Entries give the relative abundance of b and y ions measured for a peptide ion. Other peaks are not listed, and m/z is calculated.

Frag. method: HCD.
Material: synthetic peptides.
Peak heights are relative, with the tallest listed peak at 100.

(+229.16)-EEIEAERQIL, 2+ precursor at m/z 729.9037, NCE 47
	132.102	10 = y1+
	245.186	2 = y2+
	359.213	48 = b1+
	488.255	100 = b2+
	529.346	12 = y4+
	543.785	8 = b7++
	601.339	46 = b3+
	729.425	11 = y6+
	730.382	78 = b4+
	801.419	28 = b5+
	858.468	7 = y7+
	930.462	16 = b6+
	971.552	6 = y8+
	1100.595	3 = y9+

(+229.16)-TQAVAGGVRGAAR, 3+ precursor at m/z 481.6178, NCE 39
	175.119	92 = y1+
	246.156	3 = y2+
	315.196	8 = y6++
	317.193	4 = y3+
	331.218	12 = b1+
	343.706	3 = y7++
	372.217	3 = y8++
	374.215	26 = y4+
	407.736	9 = y9++
	457.269	7 = y10++
	459.276	38 = b2+
	492.789	16 = y11++
	530.316	100 = y5+
	535.319	5 = b9++
	556.818	31 = y12++
	563.830	4 = b10++
	599.349	13 = b11++
	629.384	32 = y6+
	634.867	32 = b12++
	700.419	10 = b5+
	743.427	5 = y8+
	757.441	8 = b6+
	814.464	17 = y9+

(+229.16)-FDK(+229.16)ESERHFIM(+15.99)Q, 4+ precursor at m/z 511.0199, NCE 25
	147.076	28 = y1+
	294.112	19 = y2+
	407.196	2 = y3+
	424.216	1 = y6++
	450.919	1 = b7+++
	489.787	4 = b4++
	492.266	2 = b2+
	496.605	14 = b8+++
	517.271	2 = y10+++
	532.253	1 = y8++
	545.628	34 = b9+++
	583.323	90 = b10+++
	597.824	3 = b6++
	632.334	100 = b11+++

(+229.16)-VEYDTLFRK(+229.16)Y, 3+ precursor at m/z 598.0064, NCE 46
	329.239	34 = b1+
	421.758	2 = y4++
	458.281	64 = b2+
	478.300	3 = y5++
	528.824	21 = y6++
	539.339	37 = y2+
	586.337	3 = y7++
	621.345	24 = b3+
	627.340	2 = b8++
	667.869	3 = y8++
	695.440	2 = y3+
	732.390	3 = y9++
	736.371	100 = b4+
	837.419	29 = b5+
	842.509	3 = y4+
	950.503	7 = b6+
	955.593	2 = y5+
	1056.640	3 = y6+
	1097.572	4 = b7+
	1171.667	4 = y7+
	1334.731	2 = y8+

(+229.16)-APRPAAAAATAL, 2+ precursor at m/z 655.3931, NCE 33
	132.102	7 = y1+
	203.139	18 = y2+
	301.207	14 = b1+
	304.187	6 = y3+
	375.224	2 = y4+
	397.248	3 = b6++
	432.766	3 = b7++
	468.285	13 = b8++
	503.803	37 = b9++
	554.327	100 = b10++
	589.846	100 = b11++
	793.488	1 = b6+
	864.525	3 = b7+
	935.562	5 = b8+
	1006.600	12 = b9+
	1009.579	10 = y11+
	1107.647	7 = b10+
	1178.684	2 = b11+

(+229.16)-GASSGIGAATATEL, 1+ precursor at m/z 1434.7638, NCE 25
	287.192	3 = b1+
	358.229	16 = b2+
	445.261	17 = b3+
	532.293	23 = b4+
	589.314	19 = b5+
	702.398	98 = b6+
	733.373	4 = y8+
	759.420	32 = b7+
	830.457	81 = b8+
	846.457	4 = y9+
	901.494	100 = b9+
	903.478	5 = y10+
	990.510	4 = y11+
	1002.542	78 = b10+
	1073.579	91 = b11+
	1077.542	4 = y12+
	1148.579	3 = y13+
	1174.627	57 = b12+
	1303.669	97 = b13+

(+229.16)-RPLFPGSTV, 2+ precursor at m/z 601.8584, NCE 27
	118.086	4 = y1+
	219.134	22 = y2+
	372.242	17 = b4++
	386.271	19 = b1+
	420.768	15 = b5++
	449.279	8 = b6++
	460.240	66 = y5+
	492.795	23 = b7++
	543.319	100 = b8++
	596.408	9 = b3+
	607.309	10 = y6+
	743.477	37 = b4+
	817.445	8 = y8+
	897.551	7 = b6+
	984.583	12 = b7+

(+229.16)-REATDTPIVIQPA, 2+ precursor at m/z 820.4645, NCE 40
	187.108	71 = y2+
	386.271	6 = b1+
	452.240	18 = b6++
	500.767	54 = b7++
	515.314	2 = b2+
	557.309	100 = b8++
	586.351	2 = b3+
	606.843	43 = b9++
	663.385	3 = b10++
	687.399	2 = b4+
	802.426	57 = b5+
	903.473	11 = b6+
	1000.526	1 = b7+
	1113.610	22 = b8+
	1212.679	16 = b9+
	1325.763	5 = b10+
	1453.821	3 = b11+

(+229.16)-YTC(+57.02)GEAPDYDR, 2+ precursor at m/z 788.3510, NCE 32
	175.119	76 = y1+
	290.146	4 = y2+
	393.234	31 = b1+
	453.209	100 = y3+
	494.281	13 = b2+
	568.236	3 = y4+
	654.312	9 = b3+
	665.289	14 = y5+
	711.333	7 = b4+
	736.326	33 = y6+
	840.376	55 = b5+
	865.369	3 = y7+
	911.413	51 = b6+
	922.390	11 = y8+
	1082.421	13 = y9+
	1123.493	62 = b8+
	1183.468	31 = y10+
	1286.556	3 = b9+
	1401.583	30 = b10+

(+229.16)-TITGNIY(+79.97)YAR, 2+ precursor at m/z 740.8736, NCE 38
	175.119	100 = y1+
	246.156	22 = y2+
	331.218	91 = b1+
	409.219	15 = y3+
	444.302	45 = b2+
	545.350	25 = b3+
	602.371	18 = b4+
	652.249	15 = y4+
	716.414	84 = b5+
	765.333	10 = y5+
	829.498	51 = b6+
	879.376	7 = y6+
	936.398	31 = y7+
	1037.445	45 = y8+
	1072.528	30 = b7+
	1150.529	26 = y9+
	1235.591	9 = b8+
	1306.628	16 = b9+

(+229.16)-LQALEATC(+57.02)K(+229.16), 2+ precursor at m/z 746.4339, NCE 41
	343.254	82 = b1+
	376.276	31 = y1+
	471.313	100 = b2+
	536.306	30 = y2+
	542.350	73 = b3+
	637.354	24 = y3+
	655.434	34 = b4+
	708.391	26 = y4+
	784.477	43 = b5+
	837.434	14 = y5+
	855.514	14 = b6+
	950.518	10 = y6+
	956.561	4 = b7+
	1021.555	8 = y7+
	1149.614	4 = y8+

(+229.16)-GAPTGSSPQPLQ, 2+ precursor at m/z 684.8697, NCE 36
	147.076	78 = y1+
	260.160	36 = y2+
	287.192	5 = b1+
	357.213	100 = y3+
	358.229	43 = b2+
	455.282	2 = b3+
	485.272	1 = y4+
	556.329	14 = b4+
	582.325	6 = y5+
	613.351	18 = b5+
	700.383	35 = b6+
	787.415	83 = b7+
	884.468	3 = b8+
	1011.511	2 = y10+
	1012.526	75 = b9+
	1222.663	2 = b11+

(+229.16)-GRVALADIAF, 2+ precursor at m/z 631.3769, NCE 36
	166.086	6 = y1+
	237.123	4 = y2+
	399.263	2 = b6++
	456.777	100 = b7++
	513.319	12 = b8++
	548.837	10 = b9++
	797.519	1 = b6+
	912.546	19 = b7+
	1025.630	3 = b8+
	1096.668	1 = b9+